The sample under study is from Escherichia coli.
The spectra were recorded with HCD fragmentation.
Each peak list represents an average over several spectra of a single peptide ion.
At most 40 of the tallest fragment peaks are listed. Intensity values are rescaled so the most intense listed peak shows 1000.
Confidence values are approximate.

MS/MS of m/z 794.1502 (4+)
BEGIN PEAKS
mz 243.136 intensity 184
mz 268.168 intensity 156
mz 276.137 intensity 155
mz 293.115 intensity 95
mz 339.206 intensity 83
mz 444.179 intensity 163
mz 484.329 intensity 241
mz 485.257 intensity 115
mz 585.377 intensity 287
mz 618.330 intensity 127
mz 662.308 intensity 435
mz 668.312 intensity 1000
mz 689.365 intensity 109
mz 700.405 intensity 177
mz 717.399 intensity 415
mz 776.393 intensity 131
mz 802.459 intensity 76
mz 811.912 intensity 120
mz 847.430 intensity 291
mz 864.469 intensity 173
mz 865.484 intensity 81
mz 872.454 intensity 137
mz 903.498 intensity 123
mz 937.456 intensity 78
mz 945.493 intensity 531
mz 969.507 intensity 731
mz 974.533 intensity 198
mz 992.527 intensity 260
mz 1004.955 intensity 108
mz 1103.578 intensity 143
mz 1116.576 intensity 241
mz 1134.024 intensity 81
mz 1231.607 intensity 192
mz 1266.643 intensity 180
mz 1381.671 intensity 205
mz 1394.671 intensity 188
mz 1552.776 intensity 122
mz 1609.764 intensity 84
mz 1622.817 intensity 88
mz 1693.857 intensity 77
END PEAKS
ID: AGFKDVVFQYEPVAAGLDYEATLQEEKR
Probability correct: 0.99
Other candidates: none close
Explained intensity: 40%
Bonds covered: 13 of 27
Order not shown by the fragments: G2-F3, K4-V6, Y10-E11, P12-V13, A14-D18, T22-L23, Q24-R28
Peak annotations:
BEGIN PEAKS
mz 243.136 intensity 184 = unknown
mz 268.168 intensity 156 = int PVA
mz 276.137 intensity 155 = b3
mz 293.115 intensity 95 = int YE
mz 339.206 intensity 83 = int PVAA
mz 444.179 intensity 163 = unknown
mz 484.329 intensity 241 = unknown
mz 485.257 intensity 115 = unknown
mz 585.377 intensity 287 = unknown
mz 618.330 intensity 127 = b6
mz 662.308 intensity 435 = unknown
mz 668.312 intensity 1000 = unknown
mz 689.365 intensity 109 = y5
mz 700.405 intensity 177 = unknown
mz 717.399 intensity 415 = b7
mz 776.393 intensity 131 = y27(4+)
mz 802.459 intensity 76 = unknown
mz 811.912 intensity 120 = unknown
mz 847.430 intensity 291 = y15(2+)
mz 864.469 intensity 173 = b8
mz 865.484 intensity 81 = b8 M+1
mz 872.454 intensity 137 = unknown
mz 903.498 intensity 123 = y7
mz 937.456 intensity 78 = unknown
mz 945.493 intensity 531 = y17(2+)
mz 969.507 intensity 731 = unknown
mz 974.533 intensity 198 = y8
mz 992.527 intensity 260 = b9
mz 1004.955 intensity 108 = unknown
mz 1103.578 intensity 143 = y9
mz 1116.576 intensity 241 = unknown
mz 1134.024 intensity 81 = unknown
mz 1231.607 intensity 192 = unknown
mz 1266.643 intensity 180 = y10
mz 1381.671 intensity 205 = unknown
mz 1394.671 intensity 188 = unknown
mz 1552.776 intensity 122 = unknown
mz 1609.764 intensity 84 = unknown
mz 1622.817 intensity 88 = unknown
mz 1693.857 intensity 77 = y15
END PEAKS